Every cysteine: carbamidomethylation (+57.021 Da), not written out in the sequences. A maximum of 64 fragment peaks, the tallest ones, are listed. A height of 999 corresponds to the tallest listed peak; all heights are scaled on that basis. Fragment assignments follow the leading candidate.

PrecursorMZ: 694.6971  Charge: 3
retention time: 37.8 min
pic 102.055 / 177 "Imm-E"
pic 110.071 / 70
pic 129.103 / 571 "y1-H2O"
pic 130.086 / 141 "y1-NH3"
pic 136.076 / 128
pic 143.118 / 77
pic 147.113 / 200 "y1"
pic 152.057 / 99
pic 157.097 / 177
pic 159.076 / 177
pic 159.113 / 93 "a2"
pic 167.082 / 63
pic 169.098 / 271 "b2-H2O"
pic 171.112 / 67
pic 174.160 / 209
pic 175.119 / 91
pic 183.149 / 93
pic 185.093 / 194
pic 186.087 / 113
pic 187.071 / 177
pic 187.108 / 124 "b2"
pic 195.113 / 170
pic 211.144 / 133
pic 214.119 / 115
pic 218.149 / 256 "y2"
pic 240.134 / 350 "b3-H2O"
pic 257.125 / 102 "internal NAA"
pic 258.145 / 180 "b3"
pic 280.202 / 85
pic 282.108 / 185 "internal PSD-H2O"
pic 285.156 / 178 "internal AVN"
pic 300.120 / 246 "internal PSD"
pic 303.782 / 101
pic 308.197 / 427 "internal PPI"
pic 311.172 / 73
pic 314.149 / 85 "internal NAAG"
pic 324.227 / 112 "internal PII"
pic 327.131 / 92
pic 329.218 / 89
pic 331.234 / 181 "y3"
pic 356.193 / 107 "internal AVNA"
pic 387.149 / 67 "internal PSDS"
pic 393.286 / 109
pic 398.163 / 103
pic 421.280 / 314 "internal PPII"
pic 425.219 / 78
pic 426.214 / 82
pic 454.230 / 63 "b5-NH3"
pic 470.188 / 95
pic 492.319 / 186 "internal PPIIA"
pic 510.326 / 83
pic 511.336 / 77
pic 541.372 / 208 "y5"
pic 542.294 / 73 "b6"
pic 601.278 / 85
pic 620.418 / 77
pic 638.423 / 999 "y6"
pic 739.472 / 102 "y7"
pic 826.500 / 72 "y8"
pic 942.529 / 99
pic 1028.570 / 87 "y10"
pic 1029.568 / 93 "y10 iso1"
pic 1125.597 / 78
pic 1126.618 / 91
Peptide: VSAVNAAGTGEPSDSTPPIIAK [near certain]
Theoretical neutral mass: 2081.0641 Da; Backbone bonds with an ion: 11 of 21; From protein: Bent, isoform F (bt, D1YSG0); Protein positions: 4952-4973; Species: Drosophila melanogaster; Neutral mass: 2081.069 Da

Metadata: Origin (species): Drosophila melanogaster. Conditions of this sample: extract: affinity pull-down. Enzyme: trypsin. Instrument: Q Exactive; fragmentation: HCD.